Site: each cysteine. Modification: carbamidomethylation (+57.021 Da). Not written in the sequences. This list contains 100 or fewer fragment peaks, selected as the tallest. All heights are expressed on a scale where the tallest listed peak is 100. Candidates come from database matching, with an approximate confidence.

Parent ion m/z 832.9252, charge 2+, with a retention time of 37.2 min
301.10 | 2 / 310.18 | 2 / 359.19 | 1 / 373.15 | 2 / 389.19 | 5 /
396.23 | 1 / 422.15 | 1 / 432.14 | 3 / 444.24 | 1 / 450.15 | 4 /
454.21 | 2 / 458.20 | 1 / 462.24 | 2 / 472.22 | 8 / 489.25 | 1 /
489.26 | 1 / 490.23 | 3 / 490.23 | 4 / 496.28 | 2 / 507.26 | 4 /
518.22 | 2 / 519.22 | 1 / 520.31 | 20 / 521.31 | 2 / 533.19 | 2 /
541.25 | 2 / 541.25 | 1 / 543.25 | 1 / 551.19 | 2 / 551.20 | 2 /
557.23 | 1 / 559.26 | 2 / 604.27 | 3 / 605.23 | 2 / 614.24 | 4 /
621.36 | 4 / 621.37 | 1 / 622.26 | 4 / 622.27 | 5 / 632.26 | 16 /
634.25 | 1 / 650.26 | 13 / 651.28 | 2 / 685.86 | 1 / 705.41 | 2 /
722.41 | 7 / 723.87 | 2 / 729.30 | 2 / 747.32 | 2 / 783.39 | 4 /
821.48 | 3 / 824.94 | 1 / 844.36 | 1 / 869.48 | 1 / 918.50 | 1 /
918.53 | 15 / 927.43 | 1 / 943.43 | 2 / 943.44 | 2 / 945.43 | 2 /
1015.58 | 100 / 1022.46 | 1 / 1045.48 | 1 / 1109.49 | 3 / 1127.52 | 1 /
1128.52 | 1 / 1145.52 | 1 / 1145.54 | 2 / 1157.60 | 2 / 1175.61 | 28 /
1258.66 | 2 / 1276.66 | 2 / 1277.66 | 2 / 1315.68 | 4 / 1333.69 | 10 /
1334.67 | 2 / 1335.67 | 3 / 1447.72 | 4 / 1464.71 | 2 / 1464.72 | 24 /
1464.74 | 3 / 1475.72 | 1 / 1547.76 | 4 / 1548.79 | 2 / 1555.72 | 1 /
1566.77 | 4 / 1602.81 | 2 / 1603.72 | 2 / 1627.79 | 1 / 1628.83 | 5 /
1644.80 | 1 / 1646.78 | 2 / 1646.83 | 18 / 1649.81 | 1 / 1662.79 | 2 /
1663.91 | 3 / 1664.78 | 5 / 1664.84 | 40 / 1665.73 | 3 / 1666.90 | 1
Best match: VTMGTCPPVTTPIYK [near certain, 99%]
PTMs: only the fixed ones | Molecular formula: C74H121N17O22S2 | Precursor mass error: +2.7 ppm | Matched intensity: 70% | Cleavages seen: 12 of 14 | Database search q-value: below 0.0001 | Stretches of unproven order: P12-I13, Y14-K15
Assigned peaks: 310.18 y2, 389.19 b4, 450.15 internal-MGTC, 454.21 internal-CPPV, 462.24 a5, 472.22 b5-18, 490.23 b5, 496.28 internal-PPVTT, 520.31 y4, 621.36 y5, 622.27 a6, 632.26 b6-18, 650.26 b6, 722.41 y6, 729.30 b7-18, 747.32 b7, 783.39 y14^2, 821.48 y7, 918.53 y8, 943.44 b9, 1015.58 y9, 1127.52 b11-18, 1128.52 b11-18+i, 1145.54 b11, 1157.60 y10-18, 1175.61 y10, 1258.66 y11-18, 1276.66 y11, 1277.66 y11+i, 1315.68 y12-18, 1333.69 y12, 1464.72 y13, 1547.76 y14-18, 1664.84 precursor

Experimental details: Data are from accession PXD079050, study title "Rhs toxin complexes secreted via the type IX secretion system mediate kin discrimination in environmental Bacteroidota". Organism(s): Chryseobacterium nematophagum. Sample details: material: culture supernatant (secreted proteins); genotype: wild type; time: overnight culture; extract: TCA precipitation. Proteolysis was carried out with trypsin. The measurements were made on timsTOF HT.